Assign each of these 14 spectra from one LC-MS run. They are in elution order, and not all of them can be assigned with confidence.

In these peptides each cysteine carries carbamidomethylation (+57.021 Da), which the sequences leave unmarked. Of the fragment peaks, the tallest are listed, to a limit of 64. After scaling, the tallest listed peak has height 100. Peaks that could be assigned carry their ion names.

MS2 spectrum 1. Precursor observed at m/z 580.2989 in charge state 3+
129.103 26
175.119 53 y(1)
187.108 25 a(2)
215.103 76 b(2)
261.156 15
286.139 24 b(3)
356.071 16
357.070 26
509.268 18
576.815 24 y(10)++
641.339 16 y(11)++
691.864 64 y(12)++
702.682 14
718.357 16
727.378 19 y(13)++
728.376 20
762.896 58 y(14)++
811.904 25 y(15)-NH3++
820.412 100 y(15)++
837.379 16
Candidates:
1. VDAATEAAPRPERAER (secure, 99%)

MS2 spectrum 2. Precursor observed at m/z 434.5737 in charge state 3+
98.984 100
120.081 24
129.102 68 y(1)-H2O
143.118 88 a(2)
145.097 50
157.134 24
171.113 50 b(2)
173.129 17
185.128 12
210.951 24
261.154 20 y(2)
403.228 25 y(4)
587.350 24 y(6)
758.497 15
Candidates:
1. AVTAGDTVAIAANK (probable, 90%)

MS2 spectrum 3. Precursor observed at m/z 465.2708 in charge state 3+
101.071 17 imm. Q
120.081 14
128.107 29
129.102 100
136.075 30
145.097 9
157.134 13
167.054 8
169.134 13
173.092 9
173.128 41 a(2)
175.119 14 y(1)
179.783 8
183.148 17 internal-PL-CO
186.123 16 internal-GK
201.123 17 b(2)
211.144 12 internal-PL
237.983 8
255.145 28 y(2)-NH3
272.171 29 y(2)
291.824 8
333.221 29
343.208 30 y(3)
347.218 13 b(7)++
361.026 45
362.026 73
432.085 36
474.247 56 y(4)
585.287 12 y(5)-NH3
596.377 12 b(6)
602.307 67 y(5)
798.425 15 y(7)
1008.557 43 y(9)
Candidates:
1. VTGKPLPVQMAPR (secure, 99%)

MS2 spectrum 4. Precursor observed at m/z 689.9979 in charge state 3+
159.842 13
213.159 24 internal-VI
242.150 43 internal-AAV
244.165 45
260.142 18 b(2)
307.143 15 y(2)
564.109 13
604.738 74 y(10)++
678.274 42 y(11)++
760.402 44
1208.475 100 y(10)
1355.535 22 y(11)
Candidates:
1. MKAAVIVFPGSNCDRDCK (uncertain, 60%)
2. anything else (uncertain, 40%)

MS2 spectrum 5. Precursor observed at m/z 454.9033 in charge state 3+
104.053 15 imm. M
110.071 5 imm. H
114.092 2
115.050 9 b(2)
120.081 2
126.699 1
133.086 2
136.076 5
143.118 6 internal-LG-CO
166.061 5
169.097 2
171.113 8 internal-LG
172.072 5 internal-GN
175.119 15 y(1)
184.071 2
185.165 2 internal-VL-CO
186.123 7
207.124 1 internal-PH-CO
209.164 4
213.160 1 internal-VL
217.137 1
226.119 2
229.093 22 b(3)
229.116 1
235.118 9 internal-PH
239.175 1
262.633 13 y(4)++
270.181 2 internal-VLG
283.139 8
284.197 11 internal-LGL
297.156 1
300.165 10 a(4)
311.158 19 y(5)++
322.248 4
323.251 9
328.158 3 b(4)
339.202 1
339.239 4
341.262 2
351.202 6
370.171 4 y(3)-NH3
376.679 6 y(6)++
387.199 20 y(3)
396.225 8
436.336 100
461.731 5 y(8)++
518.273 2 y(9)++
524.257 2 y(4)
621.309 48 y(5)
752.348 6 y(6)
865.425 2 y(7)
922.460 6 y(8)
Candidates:
1. GGNVLGLMPHPDR (secure, 99%)

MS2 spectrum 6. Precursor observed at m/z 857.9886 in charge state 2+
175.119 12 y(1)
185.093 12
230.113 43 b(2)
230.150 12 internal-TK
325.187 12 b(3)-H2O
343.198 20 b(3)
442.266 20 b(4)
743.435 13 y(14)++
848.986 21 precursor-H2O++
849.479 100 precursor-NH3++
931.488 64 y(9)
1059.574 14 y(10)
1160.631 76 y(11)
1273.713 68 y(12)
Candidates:
1. QTLVLTKDAVEAISAR (probable, 90%)

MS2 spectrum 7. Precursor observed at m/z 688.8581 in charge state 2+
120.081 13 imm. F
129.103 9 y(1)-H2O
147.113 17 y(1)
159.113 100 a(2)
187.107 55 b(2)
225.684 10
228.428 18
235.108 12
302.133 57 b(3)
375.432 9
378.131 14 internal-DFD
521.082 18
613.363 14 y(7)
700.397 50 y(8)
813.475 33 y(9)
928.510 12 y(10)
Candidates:
1. SVDFDLSGGPAALK (secure, 99%)

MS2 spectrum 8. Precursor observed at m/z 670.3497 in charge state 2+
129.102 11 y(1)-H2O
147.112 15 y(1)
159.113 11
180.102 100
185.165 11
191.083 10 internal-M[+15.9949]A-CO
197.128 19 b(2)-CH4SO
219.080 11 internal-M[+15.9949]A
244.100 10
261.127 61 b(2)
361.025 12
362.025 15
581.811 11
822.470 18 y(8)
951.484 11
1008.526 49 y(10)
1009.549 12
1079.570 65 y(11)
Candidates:
1. IM[+15.9949]AGESLASFGLK (probable, 90%)

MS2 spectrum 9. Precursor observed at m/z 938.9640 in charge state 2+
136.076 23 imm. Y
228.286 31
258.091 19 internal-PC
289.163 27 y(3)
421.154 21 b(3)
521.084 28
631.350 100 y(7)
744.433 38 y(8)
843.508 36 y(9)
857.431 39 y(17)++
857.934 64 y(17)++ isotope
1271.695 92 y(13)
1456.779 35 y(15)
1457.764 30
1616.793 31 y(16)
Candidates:
1. YPCGQGEEIVIGSVVGGR (probable, 90%)

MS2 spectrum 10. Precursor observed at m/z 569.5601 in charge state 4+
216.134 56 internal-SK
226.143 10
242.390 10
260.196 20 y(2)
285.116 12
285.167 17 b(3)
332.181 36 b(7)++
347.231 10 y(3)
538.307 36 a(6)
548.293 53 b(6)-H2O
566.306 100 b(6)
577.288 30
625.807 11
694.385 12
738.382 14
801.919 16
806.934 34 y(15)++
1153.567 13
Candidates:
1. AGRPPSPPESGPRFPAVDLSKL (uncertain, 60%)
2. anything else (uncertain, 40%)

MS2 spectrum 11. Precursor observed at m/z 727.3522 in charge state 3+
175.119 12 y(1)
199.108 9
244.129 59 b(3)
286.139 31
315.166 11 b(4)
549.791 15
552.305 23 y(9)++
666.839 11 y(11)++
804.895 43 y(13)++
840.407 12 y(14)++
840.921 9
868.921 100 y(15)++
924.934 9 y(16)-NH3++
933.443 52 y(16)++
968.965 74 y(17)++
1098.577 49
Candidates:
1. SGVAEGAFENDLEAMTQVRR (probable, 90%)

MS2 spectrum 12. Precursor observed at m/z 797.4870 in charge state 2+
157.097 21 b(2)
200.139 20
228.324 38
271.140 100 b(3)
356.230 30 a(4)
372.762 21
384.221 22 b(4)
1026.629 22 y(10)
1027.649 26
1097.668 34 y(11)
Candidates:
1. GVNILANAVKVTLGPK (probable, 90%)

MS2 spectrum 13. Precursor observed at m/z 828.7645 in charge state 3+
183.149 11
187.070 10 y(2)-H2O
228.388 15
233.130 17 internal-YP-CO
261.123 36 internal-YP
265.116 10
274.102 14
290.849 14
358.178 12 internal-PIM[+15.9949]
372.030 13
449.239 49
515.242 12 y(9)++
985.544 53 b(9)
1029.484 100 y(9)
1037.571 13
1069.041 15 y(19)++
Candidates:
1. LAYPIRDGVPIM[+15.9949]LPEEARELEG (uncertain, 60%)
2. anything else (uncertain, 40%)

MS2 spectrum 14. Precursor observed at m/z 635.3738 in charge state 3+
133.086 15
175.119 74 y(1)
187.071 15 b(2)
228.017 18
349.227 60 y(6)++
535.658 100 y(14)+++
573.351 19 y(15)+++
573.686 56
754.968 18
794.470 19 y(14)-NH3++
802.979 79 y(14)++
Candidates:
1. ADLPALLDRLEPVVARR (probable, 90%)

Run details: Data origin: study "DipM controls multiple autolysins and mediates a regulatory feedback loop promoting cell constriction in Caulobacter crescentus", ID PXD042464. The sample is from Caulobacter vibrioides. Proteolysis: trypsin. Recorded with HCD fragmentation (instrument: Q Exactive Plus).